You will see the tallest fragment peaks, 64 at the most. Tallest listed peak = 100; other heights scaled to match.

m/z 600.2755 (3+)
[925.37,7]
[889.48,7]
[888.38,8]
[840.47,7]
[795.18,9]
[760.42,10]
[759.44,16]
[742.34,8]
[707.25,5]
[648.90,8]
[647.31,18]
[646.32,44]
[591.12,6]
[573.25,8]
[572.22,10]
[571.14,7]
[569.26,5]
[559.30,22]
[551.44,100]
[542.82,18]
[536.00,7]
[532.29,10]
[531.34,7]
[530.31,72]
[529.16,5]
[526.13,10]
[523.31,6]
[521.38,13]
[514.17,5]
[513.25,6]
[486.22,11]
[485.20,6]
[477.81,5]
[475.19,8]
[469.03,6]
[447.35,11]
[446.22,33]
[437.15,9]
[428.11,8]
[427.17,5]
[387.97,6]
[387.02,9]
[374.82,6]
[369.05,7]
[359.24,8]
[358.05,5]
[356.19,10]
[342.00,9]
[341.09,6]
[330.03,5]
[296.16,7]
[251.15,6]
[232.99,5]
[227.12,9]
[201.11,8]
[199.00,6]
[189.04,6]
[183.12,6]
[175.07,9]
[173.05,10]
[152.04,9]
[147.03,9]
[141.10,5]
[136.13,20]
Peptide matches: {"STS[Phospho]EPEEAELSLSLAR": "65%", "S[Phospho]TSEPEEAELSLSLAR": "20%", "ST[Phospho]SEPEEAELSLSLAR": "10%"}
The site of the modification is ambiguous.
Protein match: LysM and putative peptidoglycan-binding domain-containing protein 2 (Lysmd2, Q9D7V2); Position in protein: 31-46; Precursor neutral mass: 1797.805 Da
Matched peaks for the first candidate: [(175.07, "y1"), (189.04, "b2"), (356.19, "b6 2+ or b3"), (359.24, "y3"), (387.02, "b4-H3PO4"), (446.22, "y4"), (447.35, "y4 M+1"), (485.20, "b4"), (559.30, "y5"), (572.22, "b11-H3PO4 2+"), (646.32, "y6"), (647.31, "y6 M+1"), (759.44, "y7"), (760.42, "y7 M+1"), (888.38, "y8")]

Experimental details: Organism: Mus musculus. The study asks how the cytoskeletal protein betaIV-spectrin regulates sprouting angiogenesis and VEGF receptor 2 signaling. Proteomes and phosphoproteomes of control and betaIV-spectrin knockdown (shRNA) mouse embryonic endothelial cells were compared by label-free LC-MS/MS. Recorded for this sample: material: endothelial cells; extract: phosphopeptide enrichment, TiO2. The spectra were recorded on Orbitrap Fusion Lumos. Fragment tolerance: 0.5 m/z.